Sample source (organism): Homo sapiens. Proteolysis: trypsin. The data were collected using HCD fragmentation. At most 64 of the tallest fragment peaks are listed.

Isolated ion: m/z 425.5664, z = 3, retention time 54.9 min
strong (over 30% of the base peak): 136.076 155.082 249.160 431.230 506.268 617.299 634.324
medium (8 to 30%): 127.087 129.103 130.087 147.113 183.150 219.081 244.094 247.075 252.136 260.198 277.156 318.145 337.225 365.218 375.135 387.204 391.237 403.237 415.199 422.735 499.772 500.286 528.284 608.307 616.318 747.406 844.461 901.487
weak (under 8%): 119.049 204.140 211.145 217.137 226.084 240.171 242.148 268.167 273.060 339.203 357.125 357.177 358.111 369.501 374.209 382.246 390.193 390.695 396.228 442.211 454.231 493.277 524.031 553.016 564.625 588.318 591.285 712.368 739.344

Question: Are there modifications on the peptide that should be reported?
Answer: No modifications to list.

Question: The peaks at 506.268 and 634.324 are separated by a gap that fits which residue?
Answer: The distance between the peaks is 128.056, which fits the residue mass of glutamine (Q), 128.059.

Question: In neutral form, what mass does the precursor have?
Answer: Evaluating 3 × (m/z − 1.00728) gives 1273.677 Da.

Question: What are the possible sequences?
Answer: YLPGPLQDMLK (99%)

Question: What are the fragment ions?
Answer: 136.08 = immonium Y, 249.16 = a2, 431.23 = b4, 506.27 = y4, 617.30 = y5-17, 634.32 = y5, 155.08 = internal PG, 147.11 = y1, 277.16 = b2, 500.29 = a5, 528.28 = b5, 901.49 = y8, 499.77 = y9^2+, 391.24 = y3, 747.41 = y6, 260.20 = y2, 130.09 = y1-17, 129.10 = y1-18, 375.14 = internal QDM, 365.22 = internal LPGP, 247.08 = internal DM, 422.74 = y7^2+, 403.24 = a4, 616.32 = y5-18, 252.14 = internal PGP, 183.15 = internal LP-28, 127.09 = internal PG-28, 219.08 = internal DM-28, 608.31 = internal PGPLQD, 844.46 = y7, 244.09 = internal QD, 493.28 = internal PGPLQ, 211.15 = internal LP, 339.20 = internal PLQ, 454.23 = internal PLQD, 374.21 = b3, 268.17 = internal LPG, 357.18 = internal LQD, 396.23 = internal GPLQ

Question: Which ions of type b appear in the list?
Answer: b2, b3, b4 and b5.

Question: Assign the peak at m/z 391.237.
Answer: The peak at m/z 391.237 is the ion y3, which here means the last 3 residues (MLK), charge 1+.

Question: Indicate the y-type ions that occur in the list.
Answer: y1, y2, y3, y4, y5, y6, y7, y8 and y9.